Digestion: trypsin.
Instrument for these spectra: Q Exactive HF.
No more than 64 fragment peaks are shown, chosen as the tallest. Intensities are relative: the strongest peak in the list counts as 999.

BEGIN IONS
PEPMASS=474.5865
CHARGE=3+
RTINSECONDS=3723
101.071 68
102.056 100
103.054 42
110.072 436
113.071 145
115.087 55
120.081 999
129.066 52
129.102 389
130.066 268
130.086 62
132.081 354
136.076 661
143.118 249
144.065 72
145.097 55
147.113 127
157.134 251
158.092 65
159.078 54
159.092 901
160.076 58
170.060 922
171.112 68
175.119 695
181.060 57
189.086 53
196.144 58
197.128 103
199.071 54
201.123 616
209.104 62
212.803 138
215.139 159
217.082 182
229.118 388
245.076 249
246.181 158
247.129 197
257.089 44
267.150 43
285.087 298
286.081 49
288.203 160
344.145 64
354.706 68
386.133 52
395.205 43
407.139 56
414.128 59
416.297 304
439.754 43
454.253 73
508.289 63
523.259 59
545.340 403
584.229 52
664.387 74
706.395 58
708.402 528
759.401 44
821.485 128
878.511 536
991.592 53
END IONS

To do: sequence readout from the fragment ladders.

At charge 3+, a precursor m/z of 474.5865 gives a neutral mass of 1420.738 Da.

y series, read from the C-terminus, beginning at water plus a proton (19.018):
y1 175.119: +156.101 = R
y2 288.203: +113.084 = L/I
y3 416.297: +128.094 = K
y4 545.340: +129.043 = E
y5 708.402: +163.062 = Y
y6 821.485: +113.083 = L/I
y7 878.511: +57.026 = G
y8 991.592: +113.081 = L/I
From the end of the y ladder to the whole peptide (MH+): 430.15 = an unassigned stretch

These steps get as far as <gap 430.15>LGLYEKLR, leaving the gaps open. Each L may be isoleucine.

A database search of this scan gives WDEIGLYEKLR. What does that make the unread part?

430.15: WDE, 430.149 by calculation
Its calculated mass is 1420.735 Da, and the precursor gives 1420.738.

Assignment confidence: confident
Annotation: 175.12 y1, 288.20 y2, 416.30 y3, 545.34 y4, 708.40 y5, 354.71 y5^2, 821.49 y6, 878.51 y7, 439.75 y7^2, 991.59 y8, 158.09 y1-17, 102.06 E immonium, 136.08 Y immonium, 159.09 W immonium